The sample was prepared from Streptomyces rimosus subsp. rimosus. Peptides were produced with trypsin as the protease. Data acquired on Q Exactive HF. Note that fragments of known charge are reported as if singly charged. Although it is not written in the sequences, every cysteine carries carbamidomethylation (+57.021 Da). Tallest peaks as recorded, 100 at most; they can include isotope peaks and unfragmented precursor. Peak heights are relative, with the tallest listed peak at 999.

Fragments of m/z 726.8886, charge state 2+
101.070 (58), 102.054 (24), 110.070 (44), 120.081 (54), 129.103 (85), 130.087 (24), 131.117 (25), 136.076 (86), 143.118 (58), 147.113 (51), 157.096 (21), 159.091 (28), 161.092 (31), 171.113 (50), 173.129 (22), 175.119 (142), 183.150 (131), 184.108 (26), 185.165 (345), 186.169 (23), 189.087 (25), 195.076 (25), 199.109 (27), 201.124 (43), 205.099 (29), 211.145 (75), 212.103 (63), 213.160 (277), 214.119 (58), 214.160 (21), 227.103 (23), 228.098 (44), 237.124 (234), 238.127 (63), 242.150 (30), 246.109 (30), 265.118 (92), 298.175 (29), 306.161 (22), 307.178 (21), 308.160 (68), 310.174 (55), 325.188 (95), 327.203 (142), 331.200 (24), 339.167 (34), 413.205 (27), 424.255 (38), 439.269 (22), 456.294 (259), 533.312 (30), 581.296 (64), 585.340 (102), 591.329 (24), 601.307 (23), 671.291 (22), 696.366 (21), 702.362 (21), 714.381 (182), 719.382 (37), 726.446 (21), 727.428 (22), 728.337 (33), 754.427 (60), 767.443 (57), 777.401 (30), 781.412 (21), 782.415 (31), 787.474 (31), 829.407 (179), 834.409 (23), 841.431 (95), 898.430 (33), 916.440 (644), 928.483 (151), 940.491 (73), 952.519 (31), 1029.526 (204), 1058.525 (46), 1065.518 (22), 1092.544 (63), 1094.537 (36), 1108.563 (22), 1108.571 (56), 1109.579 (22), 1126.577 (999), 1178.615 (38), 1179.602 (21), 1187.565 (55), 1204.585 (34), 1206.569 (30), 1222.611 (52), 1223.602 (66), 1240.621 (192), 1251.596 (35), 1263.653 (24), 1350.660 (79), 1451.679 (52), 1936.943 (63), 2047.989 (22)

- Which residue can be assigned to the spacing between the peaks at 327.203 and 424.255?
  Peak-to-peak difference 97.052; matches proline (P), residue mass 97.053.

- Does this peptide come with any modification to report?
  No reportable modification.

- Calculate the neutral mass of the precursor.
  Computed: 1451.763 Da. Method: (m/z − 1.00728) × 2.

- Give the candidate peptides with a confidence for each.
  LVNPLSDEEPALR (99%)

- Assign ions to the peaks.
    102.054 imm(E)
  173.129 internal-LS-CO
  175.119 y1
  183.150 internal-PL-CO
  184.108 internal-NP-CO
  185.165 a2
  186.169 a2 isotope
  199.109 internal-EP-CO
  201.124 internal-LS
  211.145 internal-PL
  212.103 internal-NP
  213.160 b2
  214.119 internal-VN
  227.103 internal-EP
  298.175 internal-PLS
  310.174 b3-NH3
  325.188 internal-NPL
  327.203 b3
  413.205 internal-PLSD
  424.255 b4
  439.269 y4-NH3
  456.294 y4
  585.340 y5
  671.291 internal-PLSDEE
  696.366 y6-H2O
  714.381 y6
  829.407 y7
  898.430 y8-H2O
  916.440 y8
  1029.526 y9
  1094.537 b10
  1108.563 y10-H2O
  1126.577 y10
  1222.611 y11-H2O
  1223.602 y11-NH3
  1240.621 y11

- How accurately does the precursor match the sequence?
  The theoretical m/z is 726.8883, which gives an error of +0.4 ppm.

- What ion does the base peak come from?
  The peak at m/z 1126.577 comes from y10, that is, the last 10 residues (PLSDEEPALR), charge 1+.